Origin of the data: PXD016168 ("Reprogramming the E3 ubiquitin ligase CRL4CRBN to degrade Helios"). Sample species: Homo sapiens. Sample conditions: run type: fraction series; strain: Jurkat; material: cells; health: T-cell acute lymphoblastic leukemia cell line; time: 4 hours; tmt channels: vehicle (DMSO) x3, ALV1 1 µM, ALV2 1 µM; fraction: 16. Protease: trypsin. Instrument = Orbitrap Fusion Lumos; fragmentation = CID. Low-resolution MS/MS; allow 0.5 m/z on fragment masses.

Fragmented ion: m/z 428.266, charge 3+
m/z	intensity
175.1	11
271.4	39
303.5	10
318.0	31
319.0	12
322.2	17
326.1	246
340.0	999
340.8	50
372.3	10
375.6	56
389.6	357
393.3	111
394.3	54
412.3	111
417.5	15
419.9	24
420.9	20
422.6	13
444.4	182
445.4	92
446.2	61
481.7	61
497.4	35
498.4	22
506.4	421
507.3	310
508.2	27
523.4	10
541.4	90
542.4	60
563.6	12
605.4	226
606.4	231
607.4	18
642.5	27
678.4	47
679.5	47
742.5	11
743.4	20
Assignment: [+229.1629]-TLPHVLAFR (confident, 99%)
Modifications: a TMT 6/10/11-plex tag on the N-terminus | Monoisotopic mass: 1281.7760 Da | Explained intensity: 58% | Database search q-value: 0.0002 | Observed mass: 1281.776 Da | Residues whose order the peaks leave open: T1-L2, A7-R9
Interpreted peaks: 340.0 (b4^2), 389.6 (b5^2), 393.3 (y3), 444.4 (b2), 506.4 (y4), 541.4 (b3), 605.4 (y5), 678.4 (b4), 742.5 (y6)